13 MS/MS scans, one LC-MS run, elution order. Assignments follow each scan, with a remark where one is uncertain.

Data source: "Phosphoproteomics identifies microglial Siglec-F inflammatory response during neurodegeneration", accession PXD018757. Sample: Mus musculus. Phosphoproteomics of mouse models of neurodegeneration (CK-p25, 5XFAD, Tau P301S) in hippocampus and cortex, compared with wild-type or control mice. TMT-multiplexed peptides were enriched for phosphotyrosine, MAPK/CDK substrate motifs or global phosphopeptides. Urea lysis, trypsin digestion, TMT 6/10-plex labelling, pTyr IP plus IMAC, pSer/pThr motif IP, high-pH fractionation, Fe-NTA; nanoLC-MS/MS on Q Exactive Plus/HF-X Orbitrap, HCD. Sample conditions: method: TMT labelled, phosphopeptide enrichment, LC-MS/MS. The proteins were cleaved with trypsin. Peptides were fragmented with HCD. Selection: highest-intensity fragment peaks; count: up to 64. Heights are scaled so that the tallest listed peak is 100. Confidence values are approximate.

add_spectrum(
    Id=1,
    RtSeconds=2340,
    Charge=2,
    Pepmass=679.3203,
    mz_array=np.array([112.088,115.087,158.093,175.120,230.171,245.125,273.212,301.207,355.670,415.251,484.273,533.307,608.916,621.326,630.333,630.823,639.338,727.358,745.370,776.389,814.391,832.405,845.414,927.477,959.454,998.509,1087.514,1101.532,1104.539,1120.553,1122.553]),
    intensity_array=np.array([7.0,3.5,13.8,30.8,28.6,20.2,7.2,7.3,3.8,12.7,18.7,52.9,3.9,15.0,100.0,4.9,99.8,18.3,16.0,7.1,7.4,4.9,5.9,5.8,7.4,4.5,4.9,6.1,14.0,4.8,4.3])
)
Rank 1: [TMT6plex]-ANS[Phospho]QDSLASR
P(correct): 99%
Share of listed intensity explained: 66%; From protein: Microtubule-associated protein 1S (Map1s, Q8C052)
Ions assigned:
- 630.333: precursor-H3PO4^2
- 533.307: y_5
- 175.120: y_1
- 230.171: whole tag
- 245.125: y_2-NH3
- 484.273: b_3-H3PO4
- 727.358: b_5-H3PO4
- 158.093: y_1-NH3
- 415.251: b_2
- 959.454: y_9-H3PO4
- 814.391: b_6-H3PO4
- 301.207: b_1
- 273.212: a_1
- 776.389: y_7
- 112.088: imm(R-NH3)
- 845.414: y_8-H3PO4
- 927.477: b_7-H3PO4
- 998.509: b_8-H3PO4

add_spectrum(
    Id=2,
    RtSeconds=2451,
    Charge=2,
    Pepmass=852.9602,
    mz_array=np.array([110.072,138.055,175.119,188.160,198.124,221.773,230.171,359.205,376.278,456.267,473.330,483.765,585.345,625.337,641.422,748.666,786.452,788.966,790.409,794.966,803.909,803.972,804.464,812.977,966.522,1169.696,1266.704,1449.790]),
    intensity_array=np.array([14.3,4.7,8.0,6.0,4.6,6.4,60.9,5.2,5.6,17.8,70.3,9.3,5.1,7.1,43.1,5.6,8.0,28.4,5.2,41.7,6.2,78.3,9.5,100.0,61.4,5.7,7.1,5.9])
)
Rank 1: [TMT6plex]-PEPSRST[Phospho]PAPK[TMT6plex]
P(correct): 70%
Lower-ranked matches: [TMT6plex]-PEPSRS[Phospho]TPAPK[TMT6plex], 10%; [TMT6plex]-PEPS[Phospho]RSTPAPK[TMT6plex], 5%
Same sequence; the site is what is uncertain.
From protein: H2B.U histone 2 (H2bu2, Q9D2U9)
Ions assigned for the first candidate:
- 803.972: precursor-H3PO4^2
- 473.330: y_2
- 966.522: b_7-H3PO4
- 230.171: whole tag
- 641.422: y_4
- 456.267: b_2
- 483.765: b_7-H3PO4^2
- 625.337: y_9^2
- 376.278: y_1

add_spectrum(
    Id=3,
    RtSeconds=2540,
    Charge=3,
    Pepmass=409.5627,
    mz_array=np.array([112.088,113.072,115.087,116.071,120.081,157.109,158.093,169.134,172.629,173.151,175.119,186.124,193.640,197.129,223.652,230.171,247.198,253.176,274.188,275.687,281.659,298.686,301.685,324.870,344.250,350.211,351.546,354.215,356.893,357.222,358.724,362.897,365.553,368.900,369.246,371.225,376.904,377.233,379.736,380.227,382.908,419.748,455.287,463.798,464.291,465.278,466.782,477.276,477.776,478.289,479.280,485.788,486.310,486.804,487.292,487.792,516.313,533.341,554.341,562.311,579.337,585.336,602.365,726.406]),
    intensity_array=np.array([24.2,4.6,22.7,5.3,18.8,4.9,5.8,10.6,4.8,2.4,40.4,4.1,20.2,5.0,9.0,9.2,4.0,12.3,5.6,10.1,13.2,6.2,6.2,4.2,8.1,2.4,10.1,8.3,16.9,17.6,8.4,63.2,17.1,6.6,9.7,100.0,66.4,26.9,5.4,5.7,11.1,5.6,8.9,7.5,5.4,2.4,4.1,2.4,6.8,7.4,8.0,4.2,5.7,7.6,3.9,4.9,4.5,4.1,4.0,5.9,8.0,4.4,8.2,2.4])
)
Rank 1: [TMT6plex]-RFS[Phospho]RPVR
P(correct): 99%
Share of listed intensity explained: 32%; From protein: Protein FAM131A (Fam131a, Q8BWU3)
Ions assigned:
- 376.904: precursor-H3PO4^3
- 175.119: y_1
- 112.088: imm(R-NH3)
- 193.640: b_1^2
- 120.081: imm(F)
- 230.171: whole tag
- 354.215: y_3-NH3
- 602.365: b_3-H3PO4
- 301.685: b_3-H3PO4^2
- 298.686: y_5-H3PO4^2
- 158.093: y_1-NH3
- 274.188: y_2
- 379.736: b_4-H3PO4^2
- 157.109: y_1-H2O
- 516.313: b_2-NH3
- 186.124: y_3^2
- 533.341: b_2

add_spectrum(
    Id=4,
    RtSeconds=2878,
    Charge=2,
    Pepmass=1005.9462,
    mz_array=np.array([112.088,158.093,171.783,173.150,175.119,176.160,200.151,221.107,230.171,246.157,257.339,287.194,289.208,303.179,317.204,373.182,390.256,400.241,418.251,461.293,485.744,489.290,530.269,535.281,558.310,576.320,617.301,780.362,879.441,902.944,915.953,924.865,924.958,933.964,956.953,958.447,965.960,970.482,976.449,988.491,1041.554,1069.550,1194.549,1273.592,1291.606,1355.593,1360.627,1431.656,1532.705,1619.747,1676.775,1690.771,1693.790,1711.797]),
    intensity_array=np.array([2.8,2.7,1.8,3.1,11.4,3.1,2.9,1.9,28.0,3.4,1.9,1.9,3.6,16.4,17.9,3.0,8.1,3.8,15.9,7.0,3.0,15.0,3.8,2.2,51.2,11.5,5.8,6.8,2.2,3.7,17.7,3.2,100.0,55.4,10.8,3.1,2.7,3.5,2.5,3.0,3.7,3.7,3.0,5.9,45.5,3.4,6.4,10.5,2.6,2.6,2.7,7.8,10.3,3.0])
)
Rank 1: [TMT6plex]-STAS[Phospho]PSNNVYSGGSM[Oxidation]AR
P(correct): 50%
Lower-ranked matches: [TMT6plex]-STASPS[Phospho]NNVYSGGSM[Oxidation]AR, 40%
Same sequence; the site is what is uncertain.
From protein: Serine/threonine-protein kinase MARK1 (Mark1, Q8VHJ5)
Ions assigned for the first candidate:
- 558.310: b_4-H3PO4
- 1291.606: y_13-CH4SO
- 230.171: whole tag
- 317.204: b_1
- 418.251: b_2
- 489.290: b_3
- 175.119: y_1
- 956.953: precursor-H3PO4^2
- 390.256: a_2
- 461.293: a_3
- 780.362: y_8-CH4SO
- 617.301: y_7-CH4SO
- 530.269: y_6-CH4SO
- 400.241: b_2-H2O
- 1069.550: b_9-H3PO4
- 289.208: a_1
- 970.482: b_8-H3PO4
- 246.157: y_2
- 1194.549: y_12-CH4SO
- 112.088: imm(R-NH3)
- 158.093: y_1-NH3

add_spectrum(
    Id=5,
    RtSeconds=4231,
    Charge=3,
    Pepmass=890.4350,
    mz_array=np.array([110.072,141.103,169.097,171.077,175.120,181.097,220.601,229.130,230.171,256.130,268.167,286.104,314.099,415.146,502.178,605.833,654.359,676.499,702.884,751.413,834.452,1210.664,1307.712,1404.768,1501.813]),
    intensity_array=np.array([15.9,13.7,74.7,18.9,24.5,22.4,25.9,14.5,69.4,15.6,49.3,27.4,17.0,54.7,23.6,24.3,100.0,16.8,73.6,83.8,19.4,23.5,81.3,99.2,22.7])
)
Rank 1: [Acetyl]-S[Phospho]SDTSPAVVTTPPPPSMPHK[TMT6plex]ER
P(correct): 40%
Lower-ranked matches: [Acetyl]-SS[Phospho]DTSPAVVTTPPPPSMPHK[TMT6plex]ER, 15%; [Acetyl]-SSDTSPAVVTT[Phospho]PPPPSMPHK[TMT6plex]ER, 10%; [Acetyl]-SSDTS[Phospho]PAVVTTPPPPSMPHK[TMT6plex]ER, 10%
Same sequence; the site is what is uncertain.
Ions assigned for the first candidate:
- 654.359: y_9^2
- 1404.768: y_10
- 751.413: y_11^2
- 1307.712: y_9
- 169.097: int(PA)
- 702.884: y_10^2
- 230.171: whole tag
- 415.146: b_4-H3PO4
- 268.167: int(PAV)
- 175.120: y_1
- 605.833: y_8^2
- 502.178: b_5-H3PO4
- 1210.664: y_8
- 1501.813: y_11
- 314.099: b_3-H3PO4
- 110.072: imm(H)
- 256.130: int(SPA)
- 141.103: int(PA-CO)

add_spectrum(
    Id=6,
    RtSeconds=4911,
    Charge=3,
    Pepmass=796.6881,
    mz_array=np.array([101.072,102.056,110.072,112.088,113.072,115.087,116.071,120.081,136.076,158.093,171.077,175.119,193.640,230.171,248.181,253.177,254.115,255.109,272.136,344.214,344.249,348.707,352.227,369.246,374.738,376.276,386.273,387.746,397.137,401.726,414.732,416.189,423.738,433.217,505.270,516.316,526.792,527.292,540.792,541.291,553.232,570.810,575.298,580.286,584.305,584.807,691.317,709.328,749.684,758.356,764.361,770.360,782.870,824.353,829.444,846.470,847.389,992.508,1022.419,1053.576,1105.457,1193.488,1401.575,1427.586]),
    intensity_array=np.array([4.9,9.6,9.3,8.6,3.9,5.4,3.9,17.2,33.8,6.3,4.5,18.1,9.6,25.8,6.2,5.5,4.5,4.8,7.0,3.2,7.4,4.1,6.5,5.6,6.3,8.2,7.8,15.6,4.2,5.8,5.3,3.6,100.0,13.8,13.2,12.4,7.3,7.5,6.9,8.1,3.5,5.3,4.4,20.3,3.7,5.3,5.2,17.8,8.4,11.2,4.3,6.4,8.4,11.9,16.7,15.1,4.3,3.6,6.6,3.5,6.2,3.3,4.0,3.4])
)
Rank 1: [TMT6plex]-RFPTDYASTS[Phospho]EDEFGSNR
P(correct): 65%
Lower-ranked matches: [TMT6plex]-RFPTDYAS[Phospho]TSEDEFGSNR, 20%; [TMT6plex]-RFPTDYAST[Phospho]SEDEFGSNR, 10%
Same sequence; the site is what is uncertain.
From protein: Centrosomal protein of 170 kDa (Cep170, Q6A065)
Ions assigned for the first candidate:
- 423.738: b_5^2
- 136.076: imm(Y)
- 230.171: whole tag
- 580.286: y_5
- 175.119: y_1
- 709.328: y_6
- 120.081: imm(F)
- 829.444: b_5-NH3
- 846.470: b_5
- 433.217: y_4
- 505.270: b_6^2
- 516.316: b_2-NH3
- 824.353: y_7
- 102.056: imm(E)
- 193.640: b_1^2
- 112.088: imm(R-NH3)
- 541.291: b_7^2 M+1
- 386.273: b_1
- 272.136: y_2-NH3
- 540.792: b_7^2
- 1022.419: y_9-H3PO4
- 158.093: y_1-NH3
- 414.732: b_5-H2O^2
- 584.807: b_8^2 M+1
- 691.317: y_6-H2O
- 575.298: b_8-H2O^2
- 584.305: b_8^2
- 416.189: y_4-NH3
- 992.508: b_6-NH3

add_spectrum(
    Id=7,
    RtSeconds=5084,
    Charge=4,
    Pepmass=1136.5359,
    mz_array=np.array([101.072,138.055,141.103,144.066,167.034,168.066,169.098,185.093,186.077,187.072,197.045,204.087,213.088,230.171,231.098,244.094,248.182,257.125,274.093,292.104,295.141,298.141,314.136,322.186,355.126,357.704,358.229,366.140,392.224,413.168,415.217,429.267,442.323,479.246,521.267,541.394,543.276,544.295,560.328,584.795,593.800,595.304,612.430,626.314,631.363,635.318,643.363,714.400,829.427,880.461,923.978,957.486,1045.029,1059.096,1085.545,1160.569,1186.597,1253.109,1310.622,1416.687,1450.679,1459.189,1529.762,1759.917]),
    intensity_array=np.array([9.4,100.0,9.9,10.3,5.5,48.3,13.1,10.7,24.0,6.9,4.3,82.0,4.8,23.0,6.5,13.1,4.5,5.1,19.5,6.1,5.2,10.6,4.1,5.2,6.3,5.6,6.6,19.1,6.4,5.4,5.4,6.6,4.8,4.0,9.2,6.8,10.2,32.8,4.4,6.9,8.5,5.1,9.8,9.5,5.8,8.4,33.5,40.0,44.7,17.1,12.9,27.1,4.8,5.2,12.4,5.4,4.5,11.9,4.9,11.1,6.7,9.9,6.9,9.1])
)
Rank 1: [TMT6plex]-QADVADQQTTELPAENGETENQSPASEEEK[TMT6plex]EAK[TMT6plex]S[Phospho]D
P(correct): 98%
Share of listed intensity explained: 38%; From protein: Non-histone chromosomal protein HMG-14 (Hmgn1, P18608)
Ions assigned:
- 829.427: b_6
- 714.400: b_5
- 643.363: b_4
- 544.295: b_3
- 957.486: b_7
- 230.171: whole tag
- 880.461: y_12-H3PO4^2
- 923.978: y_13-H3PO4^2
- 1085.545: b_8
- 1253.109: y_19-H3PO4^2
- 1416.687: b_11
- 298.141: int(PAE)
- 101.072: imm(Q)
- 1759.917: y_12-H3PO4
- 1529.762: b_12
- 429.267: b_2
- 358.229: b_1
- 631.363: y_4-H3PO4
- 1045.029: y_15-H3PO4^2
- 1186.597: b_9
- 560.328: y_3-H3PO4

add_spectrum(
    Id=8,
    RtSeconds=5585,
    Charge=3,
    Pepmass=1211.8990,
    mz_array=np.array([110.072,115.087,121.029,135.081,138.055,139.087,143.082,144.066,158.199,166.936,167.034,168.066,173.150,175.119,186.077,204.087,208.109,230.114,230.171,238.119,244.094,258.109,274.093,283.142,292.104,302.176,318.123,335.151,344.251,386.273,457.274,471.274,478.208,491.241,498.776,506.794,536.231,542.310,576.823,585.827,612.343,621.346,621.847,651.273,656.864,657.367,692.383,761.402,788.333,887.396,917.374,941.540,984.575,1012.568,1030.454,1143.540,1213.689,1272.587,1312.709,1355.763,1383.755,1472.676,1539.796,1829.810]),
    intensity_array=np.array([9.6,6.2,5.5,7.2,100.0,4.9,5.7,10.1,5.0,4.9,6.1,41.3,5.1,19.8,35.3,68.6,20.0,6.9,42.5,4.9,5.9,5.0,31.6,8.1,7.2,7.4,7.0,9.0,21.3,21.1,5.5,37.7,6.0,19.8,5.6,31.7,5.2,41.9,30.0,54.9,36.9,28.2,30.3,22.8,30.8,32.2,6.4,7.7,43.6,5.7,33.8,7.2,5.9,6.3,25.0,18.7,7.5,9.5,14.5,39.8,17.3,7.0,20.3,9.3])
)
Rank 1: [TMT6plex]-RPAASSAAAASAAASS[Phospho]PAGGGGEAQELLEHC[Carbamidomethyl]GVC[Carbamidomethyl]R
P(correct): 80%
Lower-ranked matches: [TMT6plex]-RPAASSAAAASAAAS[Phospho]SPAGGGGEAQELLEHC[Carbamidomethyl]GVC[Carbamidomethyl]R, 15%
Same sequence; the site is what is uncertain.
From protein: Transcription intermediary factor 1-beta (Trim28, Q62318)
Ions assigned for the first candidate:
- 585.827: b_11^2
- 788.333: y_6
- 230.171: whole tag
- 542.310: b_10^2
- 1355.763: a_14
- 471.274: b_8^2
- 612.343: b_12-H2O^2
- 917.374: y_7
- 657.367: b_13^2 M+1
- 506.794: b_9^2
- 656.864: b_13^2
- 621.847: b_12^2 M+1
- 576.823: b_11-H2O^2
- 621.346: b_12^2
- 1030.454: y_8
- 651.273: y_5
- 386.273: b_1
- 175.119: y_1
- 491.241: y_4
- 1143.540: y_9
- 1383.755: b_14
- 1312.709: b_13
- 110.072: imm(H)
- 1272.587: y_10
- 335.151: y_2
- 283.142: int(PAGG)
- 941.540: b_8
- 318.123: y_2-NH3
- 230.114: int(AAS)
- 692.383: b_14^2
- 1012.568: b_9
- 115.087: int(AA-CO)
- 244.094: int(GGE)
- 984.575: a_9
- 143.082: int(AA)
- 258.109: int(QE)

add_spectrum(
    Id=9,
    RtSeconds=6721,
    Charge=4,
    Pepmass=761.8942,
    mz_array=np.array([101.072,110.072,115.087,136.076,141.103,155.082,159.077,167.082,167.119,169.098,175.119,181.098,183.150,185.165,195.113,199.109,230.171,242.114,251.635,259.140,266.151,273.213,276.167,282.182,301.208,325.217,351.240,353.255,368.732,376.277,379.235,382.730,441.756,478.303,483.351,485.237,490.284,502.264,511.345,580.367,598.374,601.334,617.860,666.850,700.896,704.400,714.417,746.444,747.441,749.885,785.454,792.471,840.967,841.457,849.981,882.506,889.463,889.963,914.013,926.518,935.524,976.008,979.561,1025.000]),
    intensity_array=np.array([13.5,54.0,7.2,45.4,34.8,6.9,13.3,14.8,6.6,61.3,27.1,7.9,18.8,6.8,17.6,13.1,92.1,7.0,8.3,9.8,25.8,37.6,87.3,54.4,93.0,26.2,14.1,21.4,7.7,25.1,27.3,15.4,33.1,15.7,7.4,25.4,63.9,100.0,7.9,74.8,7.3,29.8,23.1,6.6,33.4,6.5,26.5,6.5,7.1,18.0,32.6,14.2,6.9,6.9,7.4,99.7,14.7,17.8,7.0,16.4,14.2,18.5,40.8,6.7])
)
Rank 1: [TMT6plex]-APLS[Phospho]PSLNSRPS[Phospho]PISATPPALVPETR
P(correct): 50%
Lower-ranked matches: [TMT6plex]-APLSPS[Phospho]LNSRPS[Phospho]PISATPPALVPETR, 20%; [TMT6plex]-APLS[Phospho]PSLNSRPSPISAT[Phospho]PPALVPETR, 10%
Same sequence; the site is what is uncertain.
From protein: F-box only protein 42 (Fbxo42, Q6PDJ6)
Ions assigned for the first candidate:
- 502.264: y_4
- 882.506: y_8
- 301.208: b_1
- 230.171: whole tag
- 276.167: y_2
- 580.367: b_4-H3PO4
- 490.284: y_9^2
- 169.098: int(PA)
- 282.182: int(PAL)
- 979.561: y_9
- 273.213: a_1
- 141.103: int(PA-CO)
- 441.756: y_8^2
- 785.454: y_7
- 601.334: y_5
- 379.235: int(PPAL)
- 175.119: y_1
- 714.417: y_6
- 266.151: int(PPA)
- 485.237: y_4-NH3
- 617.860: b_10-H3PO4^2
- 749.885: b_12-H3PO4^2
- 195.113: int(PP)
- 478.303: int(PPALV)
- 159.077: int(SA)
- 199.109: int(TP)
- 259.140: y_2-NH3
- 251.635: y_4^2
- 511.345: b_3
- 181.098: int(TP-H2O)
- 483.351: a_3
- 666.850: b_10^2
- 167.119: int(PP-CO)

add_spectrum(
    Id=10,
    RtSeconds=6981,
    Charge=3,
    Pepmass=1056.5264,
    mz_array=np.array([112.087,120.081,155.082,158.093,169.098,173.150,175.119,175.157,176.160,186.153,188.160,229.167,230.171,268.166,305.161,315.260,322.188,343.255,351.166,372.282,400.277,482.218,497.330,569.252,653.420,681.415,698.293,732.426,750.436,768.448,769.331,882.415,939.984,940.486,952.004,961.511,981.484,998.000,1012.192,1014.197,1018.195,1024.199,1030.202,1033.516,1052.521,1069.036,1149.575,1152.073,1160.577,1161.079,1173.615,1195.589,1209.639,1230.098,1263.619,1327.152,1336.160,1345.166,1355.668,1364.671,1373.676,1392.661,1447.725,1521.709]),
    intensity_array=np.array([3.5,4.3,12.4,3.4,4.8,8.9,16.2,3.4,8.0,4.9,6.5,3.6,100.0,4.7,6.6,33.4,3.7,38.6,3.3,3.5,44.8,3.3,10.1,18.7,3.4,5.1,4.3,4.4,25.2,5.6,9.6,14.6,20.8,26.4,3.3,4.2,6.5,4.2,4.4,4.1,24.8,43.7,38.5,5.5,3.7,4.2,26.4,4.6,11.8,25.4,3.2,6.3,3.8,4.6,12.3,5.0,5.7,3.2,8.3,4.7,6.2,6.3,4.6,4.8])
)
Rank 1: [TMT6plex]-LGPPSS[Phospho]PSAADK[TMT6plex]EENPAVLAESC[Carbamidomethyl]FR
P(correct): 65%
Lower-ranked matches: [TMT6plex]-LGPPSSPS[Phospho]AADK[TMT6plex]EENPAVLAESC[Carbamidomethyl]FR, 30%
Same sequence; the site is what is uncertain.
From protein: Protein EFR3 homolog A (Efr3a, Q8BG67)
Ions assigned for the first candidate:
- 230.171: whole tag
- 400.277: b_2
- 343.255: b_1
- 315.260: a_1
- 940.486: y_14^2 M+1
- 1149.575: y_10
- 1161.079: y_19^2 M+1
- 750.436: b_6-H3PO4
- 939.984: y_14^2
- 569.252: y_4
- 175.119: y_1
- 882.415: y_7
- 155.082: int(GP)
- 1263.619: y_11
- 1160.577: y_19^2
- 497.330: b_3
- 769.331: y_6
- 305.161: y_2-NH3
- 981.484: y_8
- 1392.661: y_12
- 681.415: b_5
- 1521.709: y_13
- 169.098: int(PA)
- 268.166: int(PAV)
- 1152.073: y_19-NH3^2
- 698.293: y_5
- 120.081: imm(F)
- 1052.521: y_9
- 322.188: y_2
- 112.087: imm(R-NH3)
- 372.282: a_2
- 158.093: y_1-NH3
- 653.420: a_5
- 482.218: y_3

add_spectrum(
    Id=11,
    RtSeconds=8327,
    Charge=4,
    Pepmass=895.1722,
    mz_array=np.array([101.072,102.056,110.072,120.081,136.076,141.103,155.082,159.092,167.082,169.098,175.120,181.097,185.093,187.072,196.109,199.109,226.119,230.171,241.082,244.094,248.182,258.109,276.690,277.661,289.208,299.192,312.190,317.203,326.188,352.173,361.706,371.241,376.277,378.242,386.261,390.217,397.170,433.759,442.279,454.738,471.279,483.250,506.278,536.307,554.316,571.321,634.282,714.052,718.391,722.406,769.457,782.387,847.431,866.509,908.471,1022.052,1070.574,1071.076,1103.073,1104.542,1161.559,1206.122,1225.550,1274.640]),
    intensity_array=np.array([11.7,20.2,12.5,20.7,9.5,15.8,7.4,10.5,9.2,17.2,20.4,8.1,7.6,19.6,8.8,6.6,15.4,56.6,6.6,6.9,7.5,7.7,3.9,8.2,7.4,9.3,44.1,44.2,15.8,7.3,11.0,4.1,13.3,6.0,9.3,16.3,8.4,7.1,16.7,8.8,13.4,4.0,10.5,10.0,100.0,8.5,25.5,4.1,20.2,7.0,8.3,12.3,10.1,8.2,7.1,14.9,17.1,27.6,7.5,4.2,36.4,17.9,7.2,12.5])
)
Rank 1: [TMT6plex]-SPGT[Phospho]PAGEGSGS[Phospho]PPK[TMT6plex]WQIGEQEFEALM[Oxidation]R
P(correct): 65%
Lower-ranked matches: [TMT6plex]-SPGT[Phospho]PAGEGS[Phospho]GSPPK[TMT6plex]WQIGEQEFEALM[Oxidation]R, 15%; [TMT6plex]-S[Phospho]PGTPAGEGSGS[Phospho]PPK[TMT6plex]WQIGEQEFEALM[Oxidation]R, 5%
Same sequence; the site is what is uncertain.
From protein: Alpha-adducin (Add1, Q9QYC0)
Ions assigned for the first candidate:
- 554.316: b_4-H3PO4
- 230.171: whole tag
- 317.203: b_1
- 1161.559: y_10-CH4SO
- 634.282: b_4-H2O
- 120.081: imm(F)
- 175.120: y_1
- 718.391: y_6-CH4SO
- 102.056: imm(E)
- 442.279: y_4-CH4SO
- 226.119: int(PAG)
- 471.279: b_3
- 1274.640: y_11-CH4SO
- 782.387: y_6
- 101.072: imm(Q)
- 506.278: y_4
- 159.092: imm(W)
- 847.431: y_7-CH4SO
- 386.261: a_2
- 571.321: y_5-CH4SO
- 769.457: int(PK[TMT6plex]WQ)
- 866.509: int(PPK[TMT6plex]WQ)
- 258.109: int(AGE)
- 289.208: a_1
- 1225.550: y_10
- 908.471: b_8-H3PO4
- 722.406: b_6-H3PO4
- 244.094: int(GEG)
- 1104.542: y_9-CH4SO
- 371.241: y_3-CH4SO

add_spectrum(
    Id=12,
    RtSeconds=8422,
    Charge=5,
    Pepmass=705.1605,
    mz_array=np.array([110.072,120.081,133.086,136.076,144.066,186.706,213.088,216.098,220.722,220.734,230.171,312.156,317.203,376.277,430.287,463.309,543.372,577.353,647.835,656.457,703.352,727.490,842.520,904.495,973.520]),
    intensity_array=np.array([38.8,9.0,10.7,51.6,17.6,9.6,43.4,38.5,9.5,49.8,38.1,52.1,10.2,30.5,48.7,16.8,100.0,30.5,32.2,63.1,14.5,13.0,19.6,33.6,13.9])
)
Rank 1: [TMT6plex]-SLLLADSNGYTNLPDVVQPSHS[Phospho]PTENSK[TMT6plex]
P(correct): 85%
Share of listed intensity explained: 85%; From protein: Misshapen-like kinase 1 (Mink1, Q9JM52)
Ions assigned:
- 543.372: b_3
- 656.457: b_4
- 312.156: int(PDV)
- 136.076: imm(Y)
- 430.287: b_2
- 213.088: int(PD)
- 110.072: imm(H)
- 216.098: int(TN)
- 230.171: whole tag
- 904.495: y_6
- 647.835: y_10-H3PO4^2
- 577.353: y_3
- 376.277: y_1
- 842.520: b_6
- 463.309: y_2
- 973.520: y_7-H3PO4
- 727.490: b_5
- 317.203: b_1

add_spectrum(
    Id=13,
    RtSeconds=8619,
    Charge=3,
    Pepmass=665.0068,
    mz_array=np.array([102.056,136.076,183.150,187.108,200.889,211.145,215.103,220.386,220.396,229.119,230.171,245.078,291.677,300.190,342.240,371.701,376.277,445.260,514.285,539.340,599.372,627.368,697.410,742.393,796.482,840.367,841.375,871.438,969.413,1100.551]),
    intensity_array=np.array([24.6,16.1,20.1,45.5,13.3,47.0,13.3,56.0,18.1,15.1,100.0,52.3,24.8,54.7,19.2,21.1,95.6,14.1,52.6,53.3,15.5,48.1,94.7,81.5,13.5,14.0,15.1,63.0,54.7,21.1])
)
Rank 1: [TMT6plex]-SQS[Phospho]IDEIDVGTYK[TMT6plex]
P(correct): 98%
Share of listed intensity explained: 74%; From protein: Leucine-rich repeat-containing protein 7 (Lrrc7, Q80TE7)
Ions assigned:
- 230.171: whole tag
- 376.277: y_1
- 697.410: y_4
- 742.393: b_5-H3PO4
- 871.438: b_6-H3PO4
- 969.413: b_6
- 539.340: y_2
- 514.285: b_3-H3PO4
- 245.078: int(DE)
- 627.368: b_4-H3PO4
- 187.108: int(DV-CO)
- 102.056: imm(E)
- 136.076: imm(Y)
- 229.119: int(ID)
- 841.375: b_5 M+1
- 445.260: b_2
- 840.367: b_5
- 796.482: y_5
- 215.103: int(DV)